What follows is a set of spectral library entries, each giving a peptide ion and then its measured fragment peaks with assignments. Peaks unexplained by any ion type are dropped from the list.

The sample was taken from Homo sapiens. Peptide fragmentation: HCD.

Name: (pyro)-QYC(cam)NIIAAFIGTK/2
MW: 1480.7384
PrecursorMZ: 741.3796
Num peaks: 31
120.081 222 F immonium
129.102 122 y1-H2O
130.087 39 y1-NH3
133.043 198 C(cam) immonium
136.076 142 Y immonium
147.113 125 y1
199.181 29 int II-CO
227.176 38 int II
247.108 90 a2
248.162 25 y2
275.106 36 b2
290.149 30 int AAF
305.181 258 y3
403.235 74 int IAAF
418.266 162 y4
435.133 508 b3
521.181 105 a4
549.179 166 b4
565.338 148 y5
634.264 187 a5
636.372 294 y6
662.260 509 b5
689.385 29 y7-H2O
707.409 738 y7
758.314 25 b6-NH3
775.336 34 b6
802.481 35 y8-H2O
820.493 999 y8
846.380 32 b7
933.566 97 y9
1047.609 96 y10
Estimated probability: 99%

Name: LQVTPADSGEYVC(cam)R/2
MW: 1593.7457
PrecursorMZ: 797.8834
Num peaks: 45
136.076 26 Y immonium
141.102 34 int PA-CO
169.097 27 int PA
171.113 15 int TP-CO
173.128 23 int VT-CO
175.119 71 y1
183.113 18 int VT-H2O
199.108 16 int TP
200.139 26 int QV-CO
201.123 117 int VT
214.155 34 a2
225.123 161 b2-NH3
228.134 28 int QV
242.150 853 b2
284.124 55 int PAD
298.176 19 int VTP
311.171 49 int QVT-H2O
318.123 27 y2-NH3
324.191 19 b3-NH3
329.182 47 int QVT
335.149 38 y2
341.218 183 b3
371.156 16 int PADS
417.191 13 y3-NH3
424.255 30 b4-H2O
434.217 26 y3
442.266 61 b4
557.220 28 int PADSGE
568.245 14 y10-H2O^2
577.250 103 y10^2
597.281 80 y4
627.773 16 y11^2
726.322 17 y5
783.344 64 y6
870.377 319 y7
985.403 118 y8
1056.440 98 y9
1135.488 29 y10-H2O
1136.471 41 y10-NH3
1153.493 999 y10
1236.524 17 y11-H2O
1254.541 261 y11
1335.601 14 y12-H2O
1353.610 280 y12
1464.639 14 y13-NH3
Estimated probability: 99%

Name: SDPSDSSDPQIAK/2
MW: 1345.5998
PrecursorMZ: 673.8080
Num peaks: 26
129.102 284 y1-H2O
130.086 88 y1-NH3
147.113 276 y1
175.071 104 a2
203.066 173 b2
213.087 55 int DP
218.150 268 y2
226.119 318 int PQ
282.108 240 b3-H2O
300.119 284 b3
331.234 193 y3
339.202 174 int PQI
387.150 78 b4
410.239 119 int PQIA
474.184 55 int PSDSS
556.345 999 y5
571.197 159 b6-H2O
572.777 341 y11^2
589.210 320 b6
671.370 72 y6
758.404 163 y7
845.435 207 y8
960.464 314 y9
1029.484 103 y10-H2O
1047.494 675 y10
1144.548 171 y11
Estimated probability: 99%

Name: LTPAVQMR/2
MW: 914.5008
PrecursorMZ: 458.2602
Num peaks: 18
112.087 10 R-NH3 immonium
141.103 126 int PA-CO
169.098 149 int PA
175.120 58 y1
187.145 229 a2
197.130 145 b2-H2O
199.109 15 int TP
215.141 172 b2
268.167 30 int PAV
306.161 35 y2
351.193 999 y6^2
396.229 24 int PAVQ
401.715 19 y7^2
417.193 22 y3-NH3
434.220 106 y3
533.289 377 y4
604.326 461 y5
701.379 856 y6
Estimated probability: 99%